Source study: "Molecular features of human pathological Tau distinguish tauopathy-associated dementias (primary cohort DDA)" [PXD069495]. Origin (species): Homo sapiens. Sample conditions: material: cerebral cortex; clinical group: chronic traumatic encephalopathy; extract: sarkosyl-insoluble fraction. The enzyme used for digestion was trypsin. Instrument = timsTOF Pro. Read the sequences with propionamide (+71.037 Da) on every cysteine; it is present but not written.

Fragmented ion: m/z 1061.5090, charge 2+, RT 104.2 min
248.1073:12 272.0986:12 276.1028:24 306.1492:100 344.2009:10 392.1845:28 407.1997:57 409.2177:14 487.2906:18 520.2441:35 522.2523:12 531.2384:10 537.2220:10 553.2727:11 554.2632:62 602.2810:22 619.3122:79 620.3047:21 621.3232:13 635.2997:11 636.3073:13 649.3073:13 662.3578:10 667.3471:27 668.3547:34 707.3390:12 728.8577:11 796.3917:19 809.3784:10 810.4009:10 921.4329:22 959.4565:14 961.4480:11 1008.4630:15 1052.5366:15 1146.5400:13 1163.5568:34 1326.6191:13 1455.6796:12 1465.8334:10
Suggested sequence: DLYQVSNTELYEIFTCL (high)
Modified residues: only the fixed ones; Calculated monoisotopic mass: 2120.9976 Da; Error: +2.7 ppm; Matched intensity: 65%; Bond coverage: 10 of 16; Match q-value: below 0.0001; Species: Homo sapiens; Observed mass: 2121.003 Da
Annotated peaks:
248.1073 12 int. TC-28
272.0986 12 n/a
276.1028 24 int. TC
306.1492 100 y2
344.2009 10 n/a
392.1845 28 b3
407.1997 57 y3
409.2177 14 n/a
487.2906 18 n/a
520.2441 35 b4
522.2523 12 n/a
531.2384 10 n/a
537.2220 10 n/a
553.2727 11 n/a
554.2632 62 y4
602.2810 22 b5-17
619.3122 79 b5
620.3047 21 n/a
621.3232 13 n/a
635.2997 11 n/a
636.3073 13 n/a
649.3073 13 n/a
662.3578 10 n/a
667.3471 27 y5
668.3547 34 n/a
707.3390 12 n/a
728.8577 11 n/a
796.3917 19 y6
809.3784 10 n/a
810.4009 10 n/a
921.4329 22 b8
959.4565 14 y7
961.4480 11 n/a
1008.4630 15 n/a
1052.5366 15 n/a
1146.5400 13 b10-17
1163.5568 34 b10
1326.6191 13 b11
1455.6796 12 b12
1465.8334 10 n/a